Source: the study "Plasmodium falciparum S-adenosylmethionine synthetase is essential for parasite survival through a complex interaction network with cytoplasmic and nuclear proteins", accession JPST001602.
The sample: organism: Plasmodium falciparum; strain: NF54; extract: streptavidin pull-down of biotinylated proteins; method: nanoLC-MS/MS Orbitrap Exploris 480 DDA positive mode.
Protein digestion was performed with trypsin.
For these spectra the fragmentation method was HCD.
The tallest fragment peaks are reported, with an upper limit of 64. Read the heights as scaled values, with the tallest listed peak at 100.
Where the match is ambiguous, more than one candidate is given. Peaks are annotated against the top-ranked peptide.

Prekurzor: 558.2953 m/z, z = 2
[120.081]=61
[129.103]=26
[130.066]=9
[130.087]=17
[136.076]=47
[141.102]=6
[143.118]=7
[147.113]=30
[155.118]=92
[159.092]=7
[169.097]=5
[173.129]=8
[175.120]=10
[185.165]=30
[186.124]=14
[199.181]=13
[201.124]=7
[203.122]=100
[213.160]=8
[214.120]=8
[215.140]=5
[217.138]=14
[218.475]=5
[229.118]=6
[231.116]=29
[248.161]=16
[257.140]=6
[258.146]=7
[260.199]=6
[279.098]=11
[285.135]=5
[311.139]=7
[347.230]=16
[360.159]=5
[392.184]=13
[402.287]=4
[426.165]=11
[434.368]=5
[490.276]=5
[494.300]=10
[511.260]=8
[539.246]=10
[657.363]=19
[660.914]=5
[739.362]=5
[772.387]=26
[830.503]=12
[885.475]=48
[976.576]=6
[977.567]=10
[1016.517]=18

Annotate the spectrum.
120.081 Imm-F
129.103 y1-H2O+
130.087 y1-NH3+
136.076 Imm-Y
147.113 y1+
173.129 int. VT-CO
201.124 int. VT
203.122 a2+
229.118 int. LD
231.116 b2+
248.161 y2+
279.098 int. DY
311.139 int. YF
347.230 y3+
360.159 int. MLD
392.184 int. LDY
426.165 int. DYF
494.300 y4+
511.260 int. YFVT
657.363 y5+
772.387 y6+
885.475 y7+
1016.517 y8+

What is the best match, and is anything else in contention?
VMLDYFVTK - 0.99

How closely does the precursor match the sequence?
Error in ppm: +2.5 (calculated m/z 558.2939).